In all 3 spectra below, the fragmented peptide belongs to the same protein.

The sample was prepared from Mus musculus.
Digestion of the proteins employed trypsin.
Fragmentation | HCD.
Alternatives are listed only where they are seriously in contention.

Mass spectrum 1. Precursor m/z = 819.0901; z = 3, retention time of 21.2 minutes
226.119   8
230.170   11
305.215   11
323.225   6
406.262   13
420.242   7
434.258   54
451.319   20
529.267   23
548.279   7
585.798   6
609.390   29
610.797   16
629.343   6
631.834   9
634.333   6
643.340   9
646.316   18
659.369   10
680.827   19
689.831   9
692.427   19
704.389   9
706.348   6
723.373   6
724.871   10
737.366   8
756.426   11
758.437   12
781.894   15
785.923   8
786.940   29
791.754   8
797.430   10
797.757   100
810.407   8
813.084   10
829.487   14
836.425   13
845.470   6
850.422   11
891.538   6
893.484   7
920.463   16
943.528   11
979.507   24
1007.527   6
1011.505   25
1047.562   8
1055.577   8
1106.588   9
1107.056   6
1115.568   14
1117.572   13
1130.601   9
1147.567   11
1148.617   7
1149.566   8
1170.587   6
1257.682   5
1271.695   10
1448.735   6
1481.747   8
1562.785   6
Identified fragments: y1 +K(+304.21) 451.319 | y3 +GT 609.390 | y4 +M(+15.99) 756.426 | y5 +H 893.484 | y6 +N 1007.527 | y7 +Y 1170.587 | y7^2+ 585.798 | y15^2+ 1011.505 | b1 +(+304.21)-E 434.258 | b3 +PQ 659.369 | b4 +V 758.437 | b5 +S 845.470 | b7 +TT 1047.562 | b8 +T 1148.617 | b9^2+ +H 643.340 | b10 +Y 1448.735 | b10^2+ 724.871 | b11 +N 1562.785 | b11^2+ 781.894 | b12^2+ +H 850.422 | y4-CH4SO 692.427 | y5-CH4SO 829.487 | y6-CH4SO 943.528 | y7-CH4SO 1106.588 | y15-CH4SO^2+ 979.507 | b8-H2O 1130.601 | b9-H2O^2+ 634.333 | a1 406.262 | parent-CH4SO^3+ 797.757 | parent-H2O^3+ 813.084 | intact tag 305.215
Top hit: (+304.21)-EPQVSTTTHYNHM(+15.99)GTK(+304.21)
How sure: 99%

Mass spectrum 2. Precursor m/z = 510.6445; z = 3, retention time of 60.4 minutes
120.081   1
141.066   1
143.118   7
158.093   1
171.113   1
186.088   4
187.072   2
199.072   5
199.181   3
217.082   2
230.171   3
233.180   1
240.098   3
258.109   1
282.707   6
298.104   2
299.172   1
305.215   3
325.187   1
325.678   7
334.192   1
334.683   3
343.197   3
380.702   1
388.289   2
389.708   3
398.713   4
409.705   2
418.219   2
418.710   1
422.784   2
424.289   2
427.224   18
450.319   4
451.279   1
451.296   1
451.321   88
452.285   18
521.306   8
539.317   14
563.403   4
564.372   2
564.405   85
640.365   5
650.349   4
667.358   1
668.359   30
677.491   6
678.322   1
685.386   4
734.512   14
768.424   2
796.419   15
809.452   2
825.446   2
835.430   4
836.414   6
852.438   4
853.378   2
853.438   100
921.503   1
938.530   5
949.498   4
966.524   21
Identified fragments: y1 +K(+304.21) 451.321 | y2 +L 564.405 | y2^2+ 282.707 | y3 +L 677.491 | y4 +G 734.512 | b1 +(+304.21)-F 452.285 | b2 +S 539.317 | b3 +E 668.359 | b4 +Q 796.419 | b5 +G 853.438 | b6 +L 966.524 | b2-H2O 521.306 | b3-H2O 650.349 | b5-H2O 835.430 | b5-NH3 836.414 | b6-NH3 949.498 | a1 424.289 | a3 640.365 | a4 768.424 | a5 825.446 | a6 938.530 | internal-GL-CO 143.118 | internal-QG-CO 158.093 | internal-GL 171.113 | internal-QG 186.088 | internal-SE-H2O 199.072 | internal-SE 217.082 | internal-EQ-H2O 240.098 | internal-EQ 258.109 | internal-QGL 299.172 | imm F 120.081 | intact tag 305.215
Top hit: (+304.21)-FSEQGLLK(+304.21)
How sure: 99%

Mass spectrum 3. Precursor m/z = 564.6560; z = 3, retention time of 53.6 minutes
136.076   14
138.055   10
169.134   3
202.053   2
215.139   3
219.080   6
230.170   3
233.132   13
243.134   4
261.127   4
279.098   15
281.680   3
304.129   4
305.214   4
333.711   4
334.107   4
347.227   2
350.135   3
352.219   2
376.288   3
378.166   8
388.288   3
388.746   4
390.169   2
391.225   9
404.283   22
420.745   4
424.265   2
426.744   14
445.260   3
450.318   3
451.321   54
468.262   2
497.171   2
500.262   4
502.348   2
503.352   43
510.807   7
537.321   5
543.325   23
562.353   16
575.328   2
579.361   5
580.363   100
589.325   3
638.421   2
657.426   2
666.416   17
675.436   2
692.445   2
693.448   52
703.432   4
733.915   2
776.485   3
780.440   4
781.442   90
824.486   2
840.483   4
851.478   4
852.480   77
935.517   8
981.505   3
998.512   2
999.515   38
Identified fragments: y1 +K(+304.21) 451.321 | y2 +E 580.363 | y3 +I 693.448 | y3^2+ 347.227 | y4 +M(+15.99) 840.483 | y4^2+ 420.745 | b1 +(+304.21)-V 404.283 | b2 +V 503.352 | b3 +Y 666.416 | b4 +D 781.442 | b5 +A 852.480 | b6 +M(+15.99) 999.515 | y2-H2O 562.353 | y2-H2O^2+ 281.680 | y3-H2O 675.436 | y4-CH4SO 776.485 | y4-CH4SO^2+ 388.746 | b6-CH4SO 935.517 | b6-H2O 981.505 | a1 376.288 | a3 638.421 | a5 824.486 | parent-CH4SO^3+ 543.325 | internal-IE-CO 215.139 | internal-AM(+15.99) 219.080 | internal-M(+15.99)I-CO 233.132 | internal-IE 243.134 | internal-M(+15.99)I 261.127 | internal-YD 279.098 | internal-DAM(+15.99) 334.107 | internal-YDA 350.135 | internal-VYD 378.166 | internal-M(+15.99)IE 390.169 | internal-YDAM(+15.99) 497.171 | imm Y 136.076 | intact tag 305.214
Top hit: (+304.21)-VVYDAM(+15.99)IEK(+304.21)
How sure: 99%

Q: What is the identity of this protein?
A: Receptor-type tyrosine-protein phosphatase zeta (Ptprz1, B9EKR1).